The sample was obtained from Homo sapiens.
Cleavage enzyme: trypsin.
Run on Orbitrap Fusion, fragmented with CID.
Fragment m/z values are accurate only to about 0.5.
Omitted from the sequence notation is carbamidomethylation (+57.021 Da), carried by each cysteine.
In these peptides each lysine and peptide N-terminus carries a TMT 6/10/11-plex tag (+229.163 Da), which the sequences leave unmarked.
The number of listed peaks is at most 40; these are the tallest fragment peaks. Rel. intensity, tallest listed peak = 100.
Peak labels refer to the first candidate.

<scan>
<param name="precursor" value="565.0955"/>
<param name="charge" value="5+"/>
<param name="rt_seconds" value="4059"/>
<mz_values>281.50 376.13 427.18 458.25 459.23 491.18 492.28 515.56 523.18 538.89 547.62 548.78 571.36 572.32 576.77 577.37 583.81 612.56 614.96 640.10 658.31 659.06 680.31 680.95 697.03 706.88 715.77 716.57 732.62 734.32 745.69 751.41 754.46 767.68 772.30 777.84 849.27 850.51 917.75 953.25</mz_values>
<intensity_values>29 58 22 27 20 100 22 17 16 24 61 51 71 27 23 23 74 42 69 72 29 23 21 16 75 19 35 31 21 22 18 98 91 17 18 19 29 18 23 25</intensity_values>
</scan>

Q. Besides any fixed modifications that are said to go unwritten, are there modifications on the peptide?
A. No, there is none to report.

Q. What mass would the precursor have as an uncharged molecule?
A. 2820.441 Da, i.e. (m/z − 1.00728) × 5.

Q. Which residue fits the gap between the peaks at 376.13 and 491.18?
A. The spacing comes out at 115.05. That corresponds to aspartate (D), residue mass 115.03.

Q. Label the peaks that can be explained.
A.
- 376.13: y1
- 458.25: b2
- 491.18: y2
- 492.28: y2 isotope
- 515.56: y12^3+
- 571.36: b3
- 572.32: b3 isotope
- 614.96: y15^3+
- 680.31: y10^2+
- 706.88: y11-H2O^2+
- 715.77: y11^2+
- 734.32: b4
- 751.41: y18^3+
- 767.68: b12^2+
- 772.30: y12^2+
- 849.27: b5 or b13^2+
- 917.75: b14^2+
- 953.25: b15^2+

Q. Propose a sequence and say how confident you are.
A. EVIYDMLNALAAYHAPEEADK
Confidence: 0.99
Close rivals: none found